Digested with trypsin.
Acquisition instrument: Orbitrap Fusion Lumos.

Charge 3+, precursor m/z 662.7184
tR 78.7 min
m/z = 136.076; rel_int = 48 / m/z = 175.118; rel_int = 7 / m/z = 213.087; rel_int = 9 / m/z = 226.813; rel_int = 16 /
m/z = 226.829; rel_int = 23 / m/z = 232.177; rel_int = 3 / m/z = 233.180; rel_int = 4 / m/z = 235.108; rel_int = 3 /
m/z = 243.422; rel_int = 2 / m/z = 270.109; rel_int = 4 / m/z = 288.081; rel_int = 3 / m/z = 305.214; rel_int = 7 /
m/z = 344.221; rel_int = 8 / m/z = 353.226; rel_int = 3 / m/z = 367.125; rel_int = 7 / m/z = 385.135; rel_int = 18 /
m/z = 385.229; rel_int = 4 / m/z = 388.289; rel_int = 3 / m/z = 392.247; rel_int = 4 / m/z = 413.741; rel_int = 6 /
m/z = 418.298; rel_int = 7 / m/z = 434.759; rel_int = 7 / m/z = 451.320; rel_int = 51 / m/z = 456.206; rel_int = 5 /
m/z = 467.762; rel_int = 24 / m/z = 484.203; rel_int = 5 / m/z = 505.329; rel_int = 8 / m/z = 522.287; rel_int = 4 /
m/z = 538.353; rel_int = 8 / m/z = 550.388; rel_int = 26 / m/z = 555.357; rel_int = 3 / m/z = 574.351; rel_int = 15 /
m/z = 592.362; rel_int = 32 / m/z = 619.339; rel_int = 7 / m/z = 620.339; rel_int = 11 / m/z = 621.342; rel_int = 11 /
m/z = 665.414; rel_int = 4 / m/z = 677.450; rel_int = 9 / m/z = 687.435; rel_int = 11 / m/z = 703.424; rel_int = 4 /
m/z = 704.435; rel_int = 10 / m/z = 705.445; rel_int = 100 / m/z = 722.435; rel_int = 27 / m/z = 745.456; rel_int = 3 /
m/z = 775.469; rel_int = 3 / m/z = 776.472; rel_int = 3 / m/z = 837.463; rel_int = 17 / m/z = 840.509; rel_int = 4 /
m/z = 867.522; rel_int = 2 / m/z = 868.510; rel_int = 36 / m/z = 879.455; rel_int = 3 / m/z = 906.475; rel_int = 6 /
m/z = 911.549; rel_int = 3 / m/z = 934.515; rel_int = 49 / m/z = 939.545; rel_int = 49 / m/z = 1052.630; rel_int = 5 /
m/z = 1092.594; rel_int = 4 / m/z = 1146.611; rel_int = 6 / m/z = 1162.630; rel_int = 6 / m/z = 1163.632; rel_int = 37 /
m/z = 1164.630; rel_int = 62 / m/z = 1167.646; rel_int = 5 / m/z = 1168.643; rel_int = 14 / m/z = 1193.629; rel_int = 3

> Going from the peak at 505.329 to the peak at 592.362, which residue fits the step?
The residue mass of serine (S) is 87.032, which matches the gap of 87.033.

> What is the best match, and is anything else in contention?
{"(tmtpro)-SLSLYAIPDGDVK(tmtpro)": "very high, 99%"}

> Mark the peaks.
{"imm Y": 136.076, "int. PD": 213.087, "int. YA": 235.108, "int. PDG": 270.109, "int. DGD": 288.081, "tag ion": 305.214, "int. PDGD": 385.135, "b1": 392.247, "y1": 451.320, "y6++": 467.762, "int. PDGDV": 484.203, "b2": 505.329, "y2": 550.388, "b3-H2O": 574.351, "b3": 592.362, "y3": 665.414, "a4": 677.450, "b4-H2O": 687.435, "b4": 705.445, "y4": 722.435, "y5": 837.463, "a5": 840.509, "b5": 868.510, "a6": 911.549, "y6": 934.515, "b6": 939.545, "b7": 1052.630}

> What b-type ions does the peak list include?
b1, b2, b3, b4, b5, b6 and b7.

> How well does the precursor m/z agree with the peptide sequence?
That is an error of +0.2 ppm, since the calculated m/z is 662.7183.

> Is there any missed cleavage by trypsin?
No site was missed.

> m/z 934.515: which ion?
Peak at m/z 934.515, assigned y6: the last 6 residues (PDGDVK), charge 1+.